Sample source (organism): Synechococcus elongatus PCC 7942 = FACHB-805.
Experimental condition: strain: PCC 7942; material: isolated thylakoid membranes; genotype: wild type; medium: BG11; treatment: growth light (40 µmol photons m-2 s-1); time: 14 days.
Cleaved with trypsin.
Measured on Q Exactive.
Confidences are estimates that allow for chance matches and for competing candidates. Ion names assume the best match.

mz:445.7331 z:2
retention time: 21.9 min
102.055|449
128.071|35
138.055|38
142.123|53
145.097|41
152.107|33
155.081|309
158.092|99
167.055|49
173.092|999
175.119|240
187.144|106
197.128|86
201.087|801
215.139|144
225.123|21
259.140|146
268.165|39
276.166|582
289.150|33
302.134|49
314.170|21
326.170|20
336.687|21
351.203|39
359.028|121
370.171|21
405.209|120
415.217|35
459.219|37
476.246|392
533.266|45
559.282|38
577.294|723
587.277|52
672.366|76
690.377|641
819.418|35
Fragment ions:
- 175.119: y1 +R
- 276.166: y2 +T
- 405.209: y3 +E
- 476.246: y4 +A
- 577.294: y5 +T
- 289.150: y5^2
- 690.377: y6 +L
- 819.418: y7 +E
- 201.087: b2 +AE
- 314.170: b3 +L
- 415.217: b4 +T
- 158.092: y1-NH3
- 259.140: y2-NH3
- 459.219: y4-NH3
- 559.282: y5-H2O
- 672.366: y6-H2O
- 336.687: y6-H2O^2
- 173.092: a2
- 187.144: int. LT-CO
- 197.128: int. LT-H2O
- 215.139: int. LT
- 302.134: int. TAE
- 102.055: E immonium
Ranking:
  AELTAETR, 99%
Modified residues: none | Formula: C36H63N11O15 | Theoretical neutral mass: 889.4505 Da | Intensity explained: 86% | Bond coverage: 7 of 7 | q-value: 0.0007 | Protein: Photosystem II extrinsic protein V (psbV, Q31LM9) | Position in protein: 31-38 | Taxon: Synechococcus elongatus | Peptide ends: one end was not made by the enzyme | Order not shown by the fragments: none